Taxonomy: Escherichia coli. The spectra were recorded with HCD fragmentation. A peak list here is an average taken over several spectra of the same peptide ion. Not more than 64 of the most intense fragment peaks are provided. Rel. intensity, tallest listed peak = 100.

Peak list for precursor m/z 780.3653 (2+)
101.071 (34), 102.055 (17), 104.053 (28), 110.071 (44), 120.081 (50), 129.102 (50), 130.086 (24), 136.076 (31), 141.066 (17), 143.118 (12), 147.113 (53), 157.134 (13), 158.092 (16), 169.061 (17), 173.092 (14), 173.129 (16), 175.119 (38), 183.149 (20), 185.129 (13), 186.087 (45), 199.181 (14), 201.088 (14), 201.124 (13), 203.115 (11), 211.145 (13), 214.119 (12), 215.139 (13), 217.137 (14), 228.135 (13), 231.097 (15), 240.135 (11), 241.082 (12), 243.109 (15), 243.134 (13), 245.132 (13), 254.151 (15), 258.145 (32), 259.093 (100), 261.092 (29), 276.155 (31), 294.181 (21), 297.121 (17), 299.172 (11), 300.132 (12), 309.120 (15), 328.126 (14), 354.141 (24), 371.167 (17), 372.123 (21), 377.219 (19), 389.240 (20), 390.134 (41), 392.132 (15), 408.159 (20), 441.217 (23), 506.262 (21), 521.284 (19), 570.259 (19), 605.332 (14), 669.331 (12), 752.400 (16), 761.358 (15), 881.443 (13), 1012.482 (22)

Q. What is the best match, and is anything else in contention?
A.
1) ANQGIMEFVEM(ox)FK (confident)

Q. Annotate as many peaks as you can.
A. 147.113 -> y1 | 120.081 -> imm. F | 129.102 -> y1-H2O | 186.087 -> b2 | 101.071 -> imm. Q | 104.053 -> imm. M | 354.141 -> b4-NH3 | 130.086 -> y1-NH3 | 441.217 -> y3 | 1012.482 -> y8-CH4SO | 506.262 -> y4-CH4SO | 294.181 -> y2 | 408.159 -> int. MEF | 377.219 -> y3-CH4SO | 570.259 -> y4 | 371.167 -> b4 | 102.055 -> imm. E | 297.121 -> b3-NH3 | 169.061 -> b2-NH3 | 752.400 -> y6-CH4SO | 158.092 -> a2 | 605.332 -> y5-CH4SO | 881.443 -> y7-CH4SO | 669.331 -> y5 | 300.132 -> int. NQG | 299.172 -> int. QGI

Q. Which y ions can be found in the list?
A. y1, y2, y3, y4 and y5.

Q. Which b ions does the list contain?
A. b2 and b4.

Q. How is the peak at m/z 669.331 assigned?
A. Ion: y5. m/z: 669.331. Corresponds to the last 5 residues (VEMFK), charge 1+.